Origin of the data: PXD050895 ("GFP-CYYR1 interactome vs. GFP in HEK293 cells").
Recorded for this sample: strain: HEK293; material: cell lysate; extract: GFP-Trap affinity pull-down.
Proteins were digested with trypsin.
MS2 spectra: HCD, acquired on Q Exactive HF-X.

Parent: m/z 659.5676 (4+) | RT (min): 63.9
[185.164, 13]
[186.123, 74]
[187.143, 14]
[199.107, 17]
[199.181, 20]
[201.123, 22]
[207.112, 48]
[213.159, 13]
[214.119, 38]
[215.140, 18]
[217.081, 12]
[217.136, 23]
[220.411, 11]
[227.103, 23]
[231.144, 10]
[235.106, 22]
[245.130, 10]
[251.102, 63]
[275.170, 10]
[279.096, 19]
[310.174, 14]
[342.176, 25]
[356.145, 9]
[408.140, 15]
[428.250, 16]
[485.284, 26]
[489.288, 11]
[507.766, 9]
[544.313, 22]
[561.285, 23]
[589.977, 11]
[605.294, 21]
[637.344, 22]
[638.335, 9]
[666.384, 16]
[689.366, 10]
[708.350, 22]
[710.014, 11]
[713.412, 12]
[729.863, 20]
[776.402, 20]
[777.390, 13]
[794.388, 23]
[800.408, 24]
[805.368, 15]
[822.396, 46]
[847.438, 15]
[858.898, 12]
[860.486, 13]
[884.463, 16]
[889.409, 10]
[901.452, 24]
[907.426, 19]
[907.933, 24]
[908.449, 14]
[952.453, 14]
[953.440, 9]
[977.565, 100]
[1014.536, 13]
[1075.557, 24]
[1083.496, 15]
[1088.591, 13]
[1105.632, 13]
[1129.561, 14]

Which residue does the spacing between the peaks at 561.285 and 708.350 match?
That is a gap of 147.065, so it matches phenylalanine (F) (residue mass 147.068).

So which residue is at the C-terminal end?
The residue is lysine (K).

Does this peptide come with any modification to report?
None.

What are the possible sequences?
KPGMFFNPEESELDLTYGNRYK (confidence 99%)

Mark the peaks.
310.17	y2
637.34	y5
800.41	y6
901.45	y7
1014.54	y8
507.77	y8^2
1129.56	y9
729.86	y12^2
794.39	y13^2
858.90	y14^2
907.43	y15^2
605.29	y15^3
561.29	b5
708.35	b6
822.40	b7
805.37	b7-17
356.15	internal-PEE
907.93	y15^2 iso1

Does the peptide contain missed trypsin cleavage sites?
No cut occurred after R20, so the count is 1.

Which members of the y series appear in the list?
y2, y5, y6, y7, y8, y9, y12, y13, y14 and y15.

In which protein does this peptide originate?
Glucose-6-phosphate 1-dehydrogenase (G6PD, P11413), residues 408 to 429.

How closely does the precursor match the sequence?
Calculated m/z: 659.5679; error: -0.4 ppm.